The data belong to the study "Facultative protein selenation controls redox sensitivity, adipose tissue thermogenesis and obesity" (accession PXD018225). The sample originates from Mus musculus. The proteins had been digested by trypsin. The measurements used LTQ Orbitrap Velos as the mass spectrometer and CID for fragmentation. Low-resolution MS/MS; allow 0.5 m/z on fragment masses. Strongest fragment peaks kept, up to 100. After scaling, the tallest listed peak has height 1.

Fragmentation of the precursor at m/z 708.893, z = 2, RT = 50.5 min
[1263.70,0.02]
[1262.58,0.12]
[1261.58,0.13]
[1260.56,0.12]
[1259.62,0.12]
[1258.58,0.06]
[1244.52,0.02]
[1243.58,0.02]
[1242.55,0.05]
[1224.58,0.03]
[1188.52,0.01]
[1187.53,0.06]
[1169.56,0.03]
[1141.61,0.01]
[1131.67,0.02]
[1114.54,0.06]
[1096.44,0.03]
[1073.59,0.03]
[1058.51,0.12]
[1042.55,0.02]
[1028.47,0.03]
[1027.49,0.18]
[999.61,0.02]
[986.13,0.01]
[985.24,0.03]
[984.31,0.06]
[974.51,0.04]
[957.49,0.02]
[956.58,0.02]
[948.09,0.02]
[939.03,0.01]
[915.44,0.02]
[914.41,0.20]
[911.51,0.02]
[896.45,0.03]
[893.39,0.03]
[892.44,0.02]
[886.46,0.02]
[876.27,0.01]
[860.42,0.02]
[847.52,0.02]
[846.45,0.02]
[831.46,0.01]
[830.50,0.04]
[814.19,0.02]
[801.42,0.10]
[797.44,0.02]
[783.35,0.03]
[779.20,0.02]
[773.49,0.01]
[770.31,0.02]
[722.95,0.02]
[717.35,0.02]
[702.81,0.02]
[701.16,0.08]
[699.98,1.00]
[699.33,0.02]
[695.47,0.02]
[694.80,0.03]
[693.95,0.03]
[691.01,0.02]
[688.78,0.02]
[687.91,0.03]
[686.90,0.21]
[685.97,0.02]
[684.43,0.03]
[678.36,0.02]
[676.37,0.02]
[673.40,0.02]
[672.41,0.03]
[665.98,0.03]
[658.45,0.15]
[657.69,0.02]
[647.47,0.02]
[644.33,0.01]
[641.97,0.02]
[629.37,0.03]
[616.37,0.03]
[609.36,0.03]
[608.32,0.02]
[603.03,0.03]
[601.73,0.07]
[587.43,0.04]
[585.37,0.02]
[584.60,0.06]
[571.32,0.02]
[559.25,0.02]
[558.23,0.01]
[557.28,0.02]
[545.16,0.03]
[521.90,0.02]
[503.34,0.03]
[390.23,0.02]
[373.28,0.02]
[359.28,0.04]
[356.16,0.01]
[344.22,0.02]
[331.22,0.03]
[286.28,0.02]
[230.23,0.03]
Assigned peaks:
331.22: a1
503.34: y4
616.37: y5
672.41: a3
699.33: y6-H2O
699.98: parent-H2O^2
717.35: y6
783.35: b4-H2O
801.42: b4
830.50: y7
831.46: y7+i
896.45: b5-H2O
914.41: b5
915.44: b5+i
1027.49: b6
1028.47: b6+i
1058.51: y8
1096.44: b7-H2O
1114.54: b7
1224.58: b8-H2O
1242.55: b8
1243.58: b8+i
Best match: [+229.1629]-EC[+125.0477]LTLLSQR
Probability: 0.99
Lower-ranked matches: none in contention
Formula: C58[13C]4H106N15[15N]O19S; Calculated monoisotopic mass: 1415.7645 Da; Share of listed intensity explained: 44%; Bonds covered: 8 of 8; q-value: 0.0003; Protein's organism: Mus musculus; Measured neutral mass: 1415.771 Da; Residues the ladder does not order: none